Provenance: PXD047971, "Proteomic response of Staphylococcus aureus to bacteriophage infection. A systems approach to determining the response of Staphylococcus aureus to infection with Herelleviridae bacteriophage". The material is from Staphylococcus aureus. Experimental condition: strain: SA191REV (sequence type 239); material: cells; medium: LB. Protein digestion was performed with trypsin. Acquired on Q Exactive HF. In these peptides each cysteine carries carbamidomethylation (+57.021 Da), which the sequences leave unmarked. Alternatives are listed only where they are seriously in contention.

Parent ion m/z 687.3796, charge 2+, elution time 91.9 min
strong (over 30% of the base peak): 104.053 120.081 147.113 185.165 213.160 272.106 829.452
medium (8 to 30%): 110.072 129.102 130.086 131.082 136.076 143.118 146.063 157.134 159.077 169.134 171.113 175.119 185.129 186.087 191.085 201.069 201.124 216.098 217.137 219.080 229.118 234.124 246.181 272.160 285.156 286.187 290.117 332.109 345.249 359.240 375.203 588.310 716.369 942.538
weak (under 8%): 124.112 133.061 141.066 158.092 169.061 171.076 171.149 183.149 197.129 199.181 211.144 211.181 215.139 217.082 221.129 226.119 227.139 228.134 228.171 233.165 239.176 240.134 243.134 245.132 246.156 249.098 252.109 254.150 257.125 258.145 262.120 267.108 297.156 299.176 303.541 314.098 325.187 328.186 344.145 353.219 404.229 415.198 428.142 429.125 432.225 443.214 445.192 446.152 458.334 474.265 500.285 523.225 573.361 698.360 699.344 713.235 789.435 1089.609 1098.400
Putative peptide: GLNFLIQNDLAR
Match confidence: almost certain
Theoretical neutral mass: 1372.7463 Da | Precursor mass error: -1.2 ppm | Cleavages seen: 10 of 11 | Measured neutral mass: 1372.745 Da | Stretches of unproven order: G1-L2
Interpreted peaks:
- imm F, 120.081
- a2, 143.118
- y1-NH3, 158.092
- b2, 171.113
- y1, 175.119
- y2, 246.156
- b3, 285.156
- y3, 359.240
- int LNF, 375.203
- a4, 404.229
- b4-NH3, 415.198
- b4, 432.225
- y4, 474.265
- y5, 588.310
- y6-H2O, 698.360
- y6-NH3, 699.344
- y6, 716.369
- y7, 829.452
- y8, 942.538
- y9, 1089.609